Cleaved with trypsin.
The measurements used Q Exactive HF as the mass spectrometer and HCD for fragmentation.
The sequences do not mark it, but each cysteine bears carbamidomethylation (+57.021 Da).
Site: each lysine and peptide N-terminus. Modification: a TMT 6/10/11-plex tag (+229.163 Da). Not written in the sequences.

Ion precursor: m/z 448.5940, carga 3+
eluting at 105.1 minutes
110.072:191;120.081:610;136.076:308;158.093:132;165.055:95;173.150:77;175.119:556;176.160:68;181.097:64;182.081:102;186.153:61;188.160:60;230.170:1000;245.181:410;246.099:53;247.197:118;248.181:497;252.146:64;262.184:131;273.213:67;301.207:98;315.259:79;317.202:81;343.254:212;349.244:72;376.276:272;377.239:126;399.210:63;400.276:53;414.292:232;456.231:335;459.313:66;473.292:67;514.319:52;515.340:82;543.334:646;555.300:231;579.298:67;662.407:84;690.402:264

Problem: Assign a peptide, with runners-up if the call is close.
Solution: LAEFVVGSHR
Reliability: very strong, 99%

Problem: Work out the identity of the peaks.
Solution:
ion	m/z
cleaved tag	230.170
b3	543.334
F immonium	120.081
y1	175.119
y4	456.231
b4	690.402
b2	414.292
y5	555.300
b1	343.254
H immonium	110.072
y1-NH3	158.093
a4	662.407
a3	515.340
a1	315.259
y3	399.210

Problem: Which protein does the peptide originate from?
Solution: DNA replication licensing factor MCM2 (EMIHUDRAFT_62542, R1E153), residues 668 to 677 (other genes whose proteins hold it: 1).

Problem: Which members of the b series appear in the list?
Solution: b1, b2, b3 and b4.

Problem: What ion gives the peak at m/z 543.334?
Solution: It is b3 at m/z 543.334: the first 3 residues (LAE), charge 1+.